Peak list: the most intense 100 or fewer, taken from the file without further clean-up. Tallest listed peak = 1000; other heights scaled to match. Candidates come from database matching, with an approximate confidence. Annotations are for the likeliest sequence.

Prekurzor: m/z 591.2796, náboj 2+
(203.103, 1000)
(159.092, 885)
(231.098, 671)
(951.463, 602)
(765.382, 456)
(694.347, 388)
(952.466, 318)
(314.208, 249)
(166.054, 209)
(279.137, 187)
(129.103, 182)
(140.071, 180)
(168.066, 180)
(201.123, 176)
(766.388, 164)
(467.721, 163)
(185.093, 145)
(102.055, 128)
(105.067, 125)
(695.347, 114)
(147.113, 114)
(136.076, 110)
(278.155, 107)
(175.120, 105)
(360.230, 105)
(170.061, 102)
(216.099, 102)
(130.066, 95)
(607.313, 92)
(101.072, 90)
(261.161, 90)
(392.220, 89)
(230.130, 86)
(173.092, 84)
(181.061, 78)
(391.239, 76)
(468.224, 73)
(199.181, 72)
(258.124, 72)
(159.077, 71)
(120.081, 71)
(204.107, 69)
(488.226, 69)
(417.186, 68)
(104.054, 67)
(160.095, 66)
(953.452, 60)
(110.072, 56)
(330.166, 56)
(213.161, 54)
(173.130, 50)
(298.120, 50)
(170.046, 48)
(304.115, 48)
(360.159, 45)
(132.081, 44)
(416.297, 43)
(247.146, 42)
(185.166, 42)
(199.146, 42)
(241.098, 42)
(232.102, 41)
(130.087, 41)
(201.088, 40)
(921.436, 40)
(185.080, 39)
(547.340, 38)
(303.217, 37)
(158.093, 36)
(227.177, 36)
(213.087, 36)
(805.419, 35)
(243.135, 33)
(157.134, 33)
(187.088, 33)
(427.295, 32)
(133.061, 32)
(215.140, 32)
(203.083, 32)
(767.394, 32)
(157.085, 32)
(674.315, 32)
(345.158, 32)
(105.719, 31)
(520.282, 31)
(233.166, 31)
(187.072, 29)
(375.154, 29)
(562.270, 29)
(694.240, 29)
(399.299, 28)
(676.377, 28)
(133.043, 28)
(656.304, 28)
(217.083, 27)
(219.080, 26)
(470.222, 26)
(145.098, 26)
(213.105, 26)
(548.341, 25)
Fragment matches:
| m/z | ion |
|---|---|
| 147.113 | y1 +K |
| 278.155 | y2 +M |
| 391.239 | y3 +L |
| 520.282 | y4 +E |
| 607.313 | y5 +S |
| 694.347 | y6 +S |
| 765.382 | y7 +A |
| 951.463 | y8 +W |
| 231.098 | b2 +TE |
| 129.103 | y1-H2O |
| 130.087 | y1-NH3 |
| 467.721 | y8-NH3^2 |
| 213.087 | b2-H2O |
| 203.103 | a2 |
| 159.077 | internal AS |
| 215.140 | internal EL-CO |
| 217.083 | internal SE |
| 230.130 | internal WA-CO |
| 243.135 | internal EL |
| 258.124 | internal WA |
| 304.115 | internal SSE |
| 330.166 | internal SEL |
| 345.158 | internal WAS |
| 375.154 | internal ASSE |
| 102.055 | Imm-E |
| 104.054 | Imm-M |
| 159.092 | Imm-W |
| 160.095 | Imm-W iso1 |
| 204.107 | a2 iso1 |
| 232.102 | b2 iso1 |
| 468.224 | y8-NH3^2 iso1 |
| 695.347 | y6 iso1 |
| 766.388 | y7 iso1 |
| 767.394 | y7 iso2 |
| 952.466 | y8 iso1 |
Proposed sequence: TEWASSELMK, 99%
Formula: C51H80N12O18S | Backbone bonds with an ion: 8 of 9

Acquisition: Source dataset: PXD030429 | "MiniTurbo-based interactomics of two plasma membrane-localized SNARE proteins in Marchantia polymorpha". Derived from Marchantia polymorpha. Proteolysis was carried out with trypsin. Instrument: Q Exactive; fragmentation: HCD.